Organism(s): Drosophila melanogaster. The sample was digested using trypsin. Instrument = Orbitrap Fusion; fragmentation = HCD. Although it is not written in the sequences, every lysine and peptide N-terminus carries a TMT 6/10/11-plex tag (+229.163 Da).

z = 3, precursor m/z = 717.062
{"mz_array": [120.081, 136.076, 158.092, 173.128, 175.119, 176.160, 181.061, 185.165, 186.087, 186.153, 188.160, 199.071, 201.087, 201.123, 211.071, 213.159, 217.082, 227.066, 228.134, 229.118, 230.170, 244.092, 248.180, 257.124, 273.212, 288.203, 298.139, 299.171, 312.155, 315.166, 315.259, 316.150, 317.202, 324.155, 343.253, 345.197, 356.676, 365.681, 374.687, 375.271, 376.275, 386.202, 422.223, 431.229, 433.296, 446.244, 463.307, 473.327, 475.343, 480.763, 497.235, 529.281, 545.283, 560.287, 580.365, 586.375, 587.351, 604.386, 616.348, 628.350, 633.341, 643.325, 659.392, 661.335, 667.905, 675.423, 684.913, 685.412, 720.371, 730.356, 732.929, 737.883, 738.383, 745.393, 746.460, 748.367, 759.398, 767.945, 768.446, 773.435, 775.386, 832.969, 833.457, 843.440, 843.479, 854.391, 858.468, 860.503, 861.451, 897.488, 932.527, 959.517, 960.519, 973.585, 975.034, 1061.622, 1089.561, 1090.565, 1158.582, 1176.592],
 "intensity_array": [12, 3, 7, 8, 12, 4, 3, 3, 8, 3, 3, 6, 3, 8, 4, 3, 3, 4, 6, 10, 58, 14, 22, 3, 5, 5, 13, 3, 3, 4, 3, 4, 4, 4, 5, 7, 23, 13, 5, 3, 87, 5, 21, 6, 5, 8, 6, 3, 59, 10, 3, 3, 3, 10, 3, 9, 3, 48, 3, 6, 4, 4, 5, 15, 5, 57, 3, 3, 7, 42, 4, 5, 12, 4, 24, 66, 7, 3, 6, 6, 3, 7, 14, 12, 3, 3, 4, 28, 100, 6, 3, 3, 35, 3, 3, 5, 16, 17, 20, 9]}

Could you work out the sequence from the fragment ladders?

The precursor at m/z 717.062 with charge 3+ has a neutral mass of 2148.164 Da.

y ions, from the C-terminus, starting at water plus a proton (19.018):
y1 376.275: +357.257 = K(+229.16)
y2 475.343: +99.068 = V
y3 604.386: +129.043 = E
y4 675.423: +71.037 = A
y5 746.460: +71.037 = A
y6 860.503: +114.043 = N
y7 973.585: +113.082 = L/I
Gap between the last y ion and the whole peptide (MH+): 1175.59 = an unassigned stretch

Beginning at a proton (1.007), read the b ions from the N-terminus:
b1 317.202: +316.195 = S with the terminal +229.16
b2 446.244: +129.042 = E
b3 560.287: +114.043 = N
b4 661.335: +101.048 = T
b5 748.367: +87.032 = S
b6 861.451: +113.084 = L/I
b7 960.519: +99.068 = V
b8 1089.561: +129.042 = E
b9 1176.592: +87.031 = S

Matched peptide: SENTSLVESLNAAEVK. Calculated mass: 2148.168 Da. Caveat: nothing in these steps tells L from I.

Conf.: 99%
Matched peaks: {"158.092": "internal NA-CO", "173.128": "internal SL-CO", "185.165": "internal LV-CO", "186.087": "internal NA", "199.071": "internal ES-H2O", "201.087": "internal AE", "201.123": "internal SL", "213.159": "internal LV", "217.082": "internal ES", "228.134": "internal LN", "229.118": "internal VE", "230.170": "tag ion", "244.092": "internal EN", "257.124": "internal NAA", "298.139": "internal VES-H2O", "299.171": "internal LNA", "315.166": "internal SLN", "316.150": "internal VES", "317.202": "b1", "376.275": "y1", "386.202": "internal SLNA", "446.244": "b2", "475.343": "y2", "560.287": "b3", "586.375": "y3-H2O", "604.386": "y3", "633.341": "a4", "643.325": "b4-H2O", "661.335": "b4", "675.423": "y4", "720.371": "a5", "730.356": "b5-H2O", "746.460": "y5", "748.367": "b5", "833.457": "a6", "843.440": "b6-H2O", "843.479": "y6-NH3", "860.503": "y6", "861.451": "b6", "932.527": "a7", "960.519": "b7", "973.585": "y7", "1089.561": "b8", "1090.565": "b8 isotope", "1158.582": "b9-H2O", "1176.592": "b9"}